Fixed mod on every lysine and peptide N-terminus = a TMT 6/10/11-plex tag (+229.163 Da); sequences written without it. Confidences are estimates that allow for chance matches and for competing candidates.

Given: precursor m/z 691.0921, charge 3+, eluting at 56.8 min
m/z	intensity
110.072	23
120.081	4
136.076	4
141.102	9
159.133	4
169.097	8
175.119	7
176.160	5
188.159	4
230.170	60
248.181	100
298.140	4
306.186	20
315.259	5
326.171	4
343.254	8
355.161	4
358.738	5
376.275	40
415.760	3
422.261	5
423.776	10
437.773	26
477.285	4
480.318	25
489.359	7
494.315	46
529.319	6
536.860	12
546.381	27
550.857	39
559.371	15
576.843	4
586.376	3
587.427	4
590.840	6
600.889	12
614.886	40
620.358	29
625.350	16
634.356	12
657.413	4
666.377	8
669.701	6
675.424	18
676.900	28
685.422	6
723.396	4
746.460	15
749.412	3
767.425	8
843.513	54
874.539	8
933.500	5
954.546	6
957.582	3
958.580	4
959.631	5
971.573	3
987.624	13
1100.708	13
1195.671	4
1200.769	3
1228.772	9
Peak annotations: {"y1 +K": 376.275, "y2 +I": 489.359, "y3 +G": 546.381, "y4 +E": 675.424, "y5 +A": 746.460, "y6 +P": 843.513, "y6^2+": 422.261, "y7 +Q": 971.573, "b1 +K": 587.427, "b2^2+ +E": 358.738, "b4 +GT": 874.539, "b4^2+": 437.773, "b5 +L": 987.624, "b5^2+": 494.315, "b6 +L": 1100.708, "b6^2+": 550.857, "b7 +Q": 1228.772, "b7^2+": 614.886, "y4-H2O": 657.413, "y7-NH3": 954.546, "y7-H2O^2+": 477.285, "a5": 959.631, "a7": 1200.769, "precursor-NH3^3+": 685.422, "int PA-CO": 141.102, "int PA": 169.097, "int PAE": 298.140, "int PAEG": 355.161, "whole tag": 230.170}
Candidate peptides: {"KEGTLLQPAEGIK": "near certain, 99%"}
Modified residues: only the fixed ones
Theoretical neutral mass: 2070.2657 Da
Matched intensity: 54%
Bond coverage: 11 of 12
From protein: Titin (TTN, A0A5F5PKC5)
Location: 20221-20233
Order taken from the database: G3-T4

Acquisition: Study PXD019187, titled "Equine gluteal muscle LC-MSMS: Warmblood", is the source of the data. Sampled organism(s): Equus caballus. The sample: strain: Warmblood; material: gluteus medius muscle; mixed groups: myofibrillar myopathy and control horses in one TMT10 set; extract: RIPA buffer protein extract, tryptic peptides. Digested with trypsin. Acquired on Q Exactive HF.